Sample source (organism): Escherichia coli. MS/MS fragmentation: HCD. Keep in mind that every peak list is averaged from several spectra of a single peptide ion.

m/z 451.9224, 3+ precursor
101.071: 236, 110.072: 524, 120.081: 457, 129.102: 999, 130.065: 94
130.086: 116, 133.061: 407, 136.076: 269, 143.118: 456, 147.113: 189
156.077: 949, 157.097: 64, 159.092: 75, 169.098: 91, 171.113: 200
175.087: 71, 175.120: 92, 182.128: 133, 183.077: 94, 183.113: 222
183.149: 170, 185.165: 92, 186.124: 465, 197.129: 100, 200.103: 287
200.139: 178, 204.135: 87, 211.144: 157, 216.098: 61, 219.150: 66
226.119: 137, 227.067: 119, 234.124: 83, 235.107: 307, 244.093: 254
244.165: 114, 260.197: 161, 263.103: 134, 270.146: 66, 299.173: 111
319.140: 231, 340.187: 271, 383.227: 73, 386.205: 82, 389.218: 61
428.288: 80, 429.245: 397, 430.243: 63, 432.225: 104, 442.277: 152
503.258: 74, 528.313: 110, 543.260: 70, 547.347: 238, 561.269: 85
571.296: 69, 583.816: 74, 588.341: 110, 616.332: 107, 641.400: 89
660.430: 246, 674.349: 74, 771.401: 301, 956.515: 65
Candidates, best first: {"VAQVGKPLELYH": "99%"}
Modifications: none; Elemental formula: C63H100N16O17; Calculated mass: 1352.7452 Da; Share of listed intensity explained: 35%; Bond coverage: 9 of 11; Protein: Maltose/maltodextrin import ATP-binding protein MalK (malK, P68187); Position in protein: 212-223; Residues the ladder does not order: V1-A2, G5-K6
Peak identities:
101.071,immonium Q
110.072,immonium H
136.076,immonium Y
143.118,a2
156.077,y1
171.113,b2
299.173,b3
319.140,y2
340.187,internal PLE
386.205,y6²⁺
432.225,y3
543.260,y4-H2O
561.269,y4
583.816,y10-NH3²⁺
616.332,internal PLELY
674.349,y5
771.401,y6
956.515,y8